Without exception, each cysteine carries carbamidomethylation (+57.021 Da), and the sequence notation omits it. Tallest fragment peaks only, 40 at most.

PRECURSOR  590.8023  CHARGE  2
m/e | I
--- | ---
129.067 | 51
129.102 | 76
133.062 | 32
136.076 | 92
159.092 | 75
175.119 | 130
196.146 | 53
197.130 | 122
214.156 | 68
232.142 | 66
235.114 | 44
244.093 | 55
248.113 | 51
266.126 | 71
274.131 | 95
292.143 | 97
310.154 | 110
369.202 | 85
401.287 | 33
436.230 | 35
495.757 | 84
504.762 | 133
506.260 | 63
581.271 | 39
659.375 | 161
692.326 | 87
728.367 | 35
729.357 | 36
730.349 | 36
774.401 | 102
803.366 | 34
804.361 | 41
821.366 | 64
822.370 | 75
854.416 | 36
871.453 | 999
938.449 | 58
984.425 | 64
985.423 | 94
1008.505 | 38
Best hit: ATHPDEELLR, probability 0.99
Modifications: none; Elemental formula: C50H81N15O18; Error: +1.4 ppm; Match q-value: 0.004; Protein match: Microsomal triglyceride transfer protein large subunit (Mttp, O08601); Protein's organism: Mus musculus; Neutral mass: 1179.590 Da; Termini: one end was not made by the enzyme; Order not shown by the fragments: A1-T2
Explained peaks: {"175.119": "y1", "292.143": "b3-H2O", "310.154": "b3", "401.287": "y3", "436.230": "y7 2+", "495.757": "y8-H2O 2+", "504.762": "y8 2+", "659.375": "y5", "774.401": "y6", "871.453": "y7", "1008.505": "y8"}

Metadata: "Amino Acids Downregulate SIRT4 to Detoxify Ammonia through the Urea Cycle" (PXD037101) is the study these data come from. The sample originates from Mus musculus. Sample details: material: liver; extract: carbamyl-lysine peptide immunoenrichment. Cleavage enzyme: trypsin. Peptides were fragmented with HCD and the spectra were recorded on Orbitrap Fusion Lumos.